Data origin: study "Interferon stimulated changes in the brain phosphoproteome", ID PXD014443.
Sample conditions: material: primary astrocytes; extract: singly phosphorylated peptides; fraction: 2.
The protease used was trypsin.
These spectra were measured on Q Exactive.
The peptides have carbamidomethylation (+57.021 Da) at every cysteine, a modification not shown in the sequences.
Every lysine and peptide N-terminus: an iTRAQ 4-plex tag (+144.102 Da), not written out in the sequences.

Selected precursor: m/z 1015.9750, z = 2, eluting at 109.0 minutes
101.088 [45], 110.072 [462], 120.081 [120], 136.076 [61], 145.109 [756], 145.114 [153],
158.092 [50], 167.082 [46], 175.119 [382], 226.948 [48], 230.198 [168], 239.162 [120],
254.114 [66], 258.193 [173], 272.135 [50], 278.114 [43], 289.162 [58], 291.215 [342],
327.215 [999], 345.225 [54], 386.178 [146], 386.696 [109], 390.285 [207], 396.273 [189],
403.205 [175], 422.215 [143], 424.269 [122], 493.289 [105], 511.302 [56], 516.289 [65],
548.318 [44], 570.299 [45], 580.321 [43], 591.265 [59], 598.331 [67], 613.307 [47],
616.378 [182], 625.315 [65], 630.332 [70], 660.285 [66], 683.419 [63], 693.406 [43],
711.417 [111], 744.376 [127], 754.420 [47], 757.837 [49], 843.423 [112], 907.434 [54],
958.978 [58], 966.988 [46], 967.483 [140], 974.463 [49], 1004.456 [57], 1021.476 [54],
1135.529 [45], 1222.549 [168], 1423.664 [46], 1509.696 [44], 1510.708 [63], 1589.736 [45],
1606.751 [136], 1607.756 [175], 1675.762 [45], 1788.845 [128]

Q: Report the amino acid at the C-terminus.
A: Arginine, R.

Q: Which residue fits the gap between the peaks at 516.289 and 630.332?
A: The peaks are 114.043 apart, matching asparagine (N) with residue mass 114.043.

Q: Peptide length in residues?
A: The peptide is 16 residues long.

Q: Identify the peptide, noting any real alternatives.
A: IS[Phospho]PSSLSNNYNNINNR
Assignment confidence: secure

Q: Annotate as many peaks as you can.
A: 175.119 is y1, 289.162 is y2, 403.205 is y3, 516.289 is y4, 630.332 is y5, 744.376 is y6, 907.434 is y7, 1021.476 is y8, 1135.529 is y9, 1222.549 is y10, 1509.696 is y13, 1606.751 is y14, 258.193 is b1, 158.092 is y1-NH3, 272.135 is y2-NH3, 386.178 is y3-NH3, 613.307 is y5-NH3, 1004.456 is y8-NH3, 1589.736 is y14-NH3, 1675.762 is y15-H3PO4, 327.215 is b2-H3PO4, 424.269 is b3-H3PO4, 511.302 is b4-H3PO4, 591.265 is b4-H2O, 598.331 is b5-H3PO4, 711.417 is b6-H3PO4, 230.198 is a1, 966.988 is precursor-H3PO4++, 278.114 is internal-NY, 136.076 is imm Y, 145.109 is intact tag, 1510.708 is y13 isotope, 1607.756 is y14 isotope

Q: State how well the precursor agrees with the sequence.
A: We calculate m/z 1015.9743, so the error is +0.7 ppm.

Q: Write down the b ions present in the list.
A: b1.

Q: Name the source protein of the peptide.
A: Ubiquitin carboxyl-terminal hydrolase 15 (Usp15, Q8R5H1), residues 241 to 256.